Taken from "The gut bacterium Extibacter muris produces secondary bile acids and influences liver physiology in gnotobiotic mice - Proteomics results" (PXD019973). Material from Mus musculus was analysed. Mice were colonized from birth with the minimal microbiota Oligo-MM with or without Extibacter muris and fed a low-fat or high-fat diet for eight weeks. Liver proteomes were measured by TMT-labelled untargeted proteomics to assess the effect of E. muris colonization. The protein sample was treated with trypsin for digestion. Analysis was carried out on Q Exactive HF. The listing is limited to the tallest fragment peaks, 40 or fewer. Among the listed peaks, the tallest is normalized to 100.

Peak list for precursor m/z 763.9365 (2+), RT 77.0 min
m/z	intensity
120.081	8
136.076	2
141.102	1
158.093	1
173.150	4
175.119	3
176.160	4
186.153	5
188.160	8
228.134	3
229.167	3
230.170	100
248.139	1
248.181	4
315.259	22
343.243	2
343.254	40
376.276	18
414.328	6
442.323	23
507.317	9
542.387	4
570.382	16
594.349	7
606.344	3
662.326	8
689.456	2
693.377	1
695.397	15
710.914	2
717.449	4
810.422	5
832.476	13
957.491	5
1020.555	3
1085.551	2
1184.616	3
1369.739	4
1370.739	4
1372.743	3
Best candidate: (tmt)-LVQFDTSMK(tmt)
Estimated probability: 99%
Molecular formula: C63[13C]8H117N13[15N]2O19S; Calculated mass: 1525.8580 Da; Error: +0.3 ppm; Matched intensity: 83%; Bond coverage: 8 of 8; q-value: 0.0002
Peak labels:
m/z 376.276: y1 +K(tmt)
m/z 507.317: y2 +M
m/z 594.349: y3 +S
m/z 695.397: y4 +T
m/z 810.422: y5 +D
m/z 957.491: y6 +F
m/z 1085.551: y7 +Q
m/z 1184.616: y8 +V
m/z 343.254: b1 +(tmt)-L
m/z 442.323: b2 +V
m/z 570.382: b3 +Q
m/z 717.449: b4 +F
m/z 832.476: b5 +D
m/z 1020.555: b7 +TS
m/z 315.259: a1
m/z 414.328: a2
m/z 542.387: a3
m/z 689.456: a4
m/z 228.134: VQ internal
m/z 120.081: imm F
m/z 230.170: intact tag